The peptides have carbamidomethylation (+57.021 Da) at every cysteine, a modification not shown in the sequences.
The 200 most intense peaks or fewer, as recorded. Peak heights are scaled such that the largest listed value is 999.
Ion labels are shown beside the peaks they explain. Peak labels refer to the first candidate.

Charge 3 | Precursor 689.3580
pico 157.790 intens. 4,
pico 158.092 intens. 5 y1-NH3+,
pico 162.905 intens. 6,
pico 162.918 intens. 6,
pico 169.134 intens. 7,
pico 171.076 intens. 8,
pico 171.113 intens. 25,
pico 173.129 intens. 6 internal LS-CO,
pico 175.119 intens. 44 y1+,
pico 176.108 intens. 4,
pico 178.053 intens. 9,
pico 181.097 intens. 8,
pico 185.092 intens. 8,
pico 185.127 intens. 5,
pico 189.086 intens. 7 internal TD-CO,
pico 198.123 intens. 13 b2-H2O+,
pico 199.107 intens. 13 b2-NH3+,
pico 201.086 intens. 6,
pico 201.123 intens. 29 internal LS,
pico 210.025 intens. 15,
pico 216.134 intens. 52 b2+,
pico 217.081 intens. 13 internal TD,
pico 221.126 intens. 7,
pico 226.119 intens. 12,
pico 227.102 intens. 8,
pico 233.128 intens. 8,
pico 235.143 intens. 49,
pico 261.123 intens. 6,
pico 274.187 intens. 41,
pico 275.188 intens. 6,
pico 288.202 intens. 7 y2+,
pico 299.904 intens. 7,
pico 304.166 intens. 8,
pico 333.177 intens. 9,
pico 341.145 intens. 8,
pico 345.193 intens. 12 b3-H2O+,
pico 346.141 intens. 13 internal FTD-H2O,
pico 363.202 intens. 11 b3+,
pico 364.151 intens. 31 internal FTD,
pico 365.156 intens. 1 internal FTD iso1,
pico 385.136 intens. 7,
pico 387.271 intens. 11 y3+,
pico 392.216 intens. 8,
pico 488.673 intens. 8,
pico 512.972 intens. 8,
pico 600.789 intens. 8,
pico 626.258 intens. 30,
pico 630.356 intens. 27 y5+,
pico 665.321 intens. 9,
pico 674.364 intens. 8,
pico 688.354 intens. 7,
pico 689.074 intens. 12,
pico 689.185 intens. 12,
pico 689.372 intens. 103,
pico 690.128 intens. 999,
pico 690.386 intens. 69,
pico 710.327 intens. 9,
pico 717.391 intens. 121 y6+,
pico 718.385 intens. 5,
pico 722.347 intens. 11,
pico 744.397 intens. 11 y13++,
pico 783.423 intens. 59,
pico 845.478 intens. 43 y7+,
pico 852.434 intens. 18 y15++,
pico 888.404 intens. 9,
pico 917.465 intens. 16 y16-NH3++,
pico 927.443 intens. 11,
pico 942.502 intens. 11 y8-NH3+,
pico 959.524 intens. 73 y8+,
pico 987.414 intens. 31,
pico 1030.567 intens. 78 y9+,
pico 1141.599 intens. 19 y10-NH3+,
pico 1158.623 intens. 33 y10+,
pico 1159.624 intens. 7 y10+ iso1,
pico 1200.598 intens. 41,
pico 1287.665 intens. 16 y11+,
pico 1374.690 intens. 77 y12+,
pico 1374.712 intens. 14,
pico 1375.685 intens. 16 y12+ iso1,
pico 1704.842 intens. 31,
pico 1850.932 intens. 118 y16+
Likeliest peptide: SKFTDLSEQANKSNEVIR
Assignment confidence: near certain, 99%
Mods: none | Elemental formula: C87H144N26O32 | Theoretical neutral mass: 2065.0440 Da | Precursor error: +4.0 ppm | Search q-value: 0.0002

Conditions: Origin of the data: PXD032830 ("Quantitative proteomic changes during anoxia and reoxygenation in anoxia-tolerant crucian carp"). Conditions of this sample: organism: Carassius carassius. Digestion of the proteins employed trypsin. MS used: Q Exactive.